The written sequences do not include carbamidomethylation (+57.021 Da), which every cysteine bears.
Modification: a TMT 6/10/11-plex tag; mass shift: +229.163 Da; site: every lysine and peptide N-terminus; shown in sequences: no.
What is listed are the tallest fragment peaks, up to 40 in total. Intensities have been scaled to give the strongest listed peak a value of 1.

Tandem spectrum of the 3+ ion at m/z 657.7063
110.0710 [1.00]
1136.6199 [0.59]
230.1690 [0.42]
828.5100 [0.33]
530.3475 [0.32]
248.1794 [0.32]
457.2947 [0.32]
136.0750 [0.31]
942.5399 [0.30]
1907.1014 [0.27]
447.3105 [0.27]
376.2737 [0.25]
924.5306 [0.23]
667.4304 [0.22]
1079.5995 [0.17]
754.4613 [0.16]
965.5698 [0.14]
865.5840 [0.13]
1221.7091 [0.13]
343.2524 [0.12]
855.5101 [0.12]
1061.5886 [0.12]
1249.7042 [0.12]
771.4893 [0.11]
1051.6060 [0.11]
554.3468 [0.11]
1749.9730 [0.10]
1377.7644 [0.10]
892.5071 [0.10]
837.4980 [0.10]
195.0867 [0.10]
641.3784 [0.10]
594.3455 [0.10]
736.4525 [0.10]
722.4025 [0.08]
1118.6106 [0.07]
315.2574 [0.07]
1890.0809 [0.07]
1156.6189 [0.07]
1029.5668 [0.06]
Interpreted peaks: 110.0710: immonium H, 1136.6199: b9, 230.1690: intact tag, 828.5100: y6-CH4SO, 530.3475: y3-CH4SO, 457.2947: b2, 942.5399: b7, 447.3105: y2, 376.2737: y1, 924.5306: b7-H2O, 667.4304: b4, 1079.5995: b8, 754.4613: b5, 965.5698: y7-CH4SO, 1221.7091: a10, 343.2524: b1, 855.5101: b6, 1061.5886: b8-H2O, 1249.7042: b10, 771.4893: y5-CH4SO, 1051.6060: a8, 554.3468: b3, 1377.7644: b11, 892.5071: y6, 837.4980: b6-H2O, 195.0867: int HG, 594.3455: y3, 736.4525: b5-H2O, 722.4025: y4, 1118.6106: b9-H2O, 315.2574: a1, 1029.5668: y7
Hits:
#1 LNPLSTSHGLQM[Oxidation]AK 99%
Mods: oxidation on M12
Chemical formula: C80[13C]8H149N21[15N]2O25S
Calculated monoisotopic mass: 1970.1025 Da
Bond coverage: 13 of 13
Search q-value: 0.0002
Residues whose order the peaks leave open: none

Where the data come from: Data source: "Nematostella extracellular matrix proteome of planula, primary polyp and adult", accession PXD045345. organism=Nematostella vectensis. Sample conditions: material: decellularized mesoglea (extracellular matrix). The digesting enzyme was trypsin. Acquisition instrument: Q Exactive.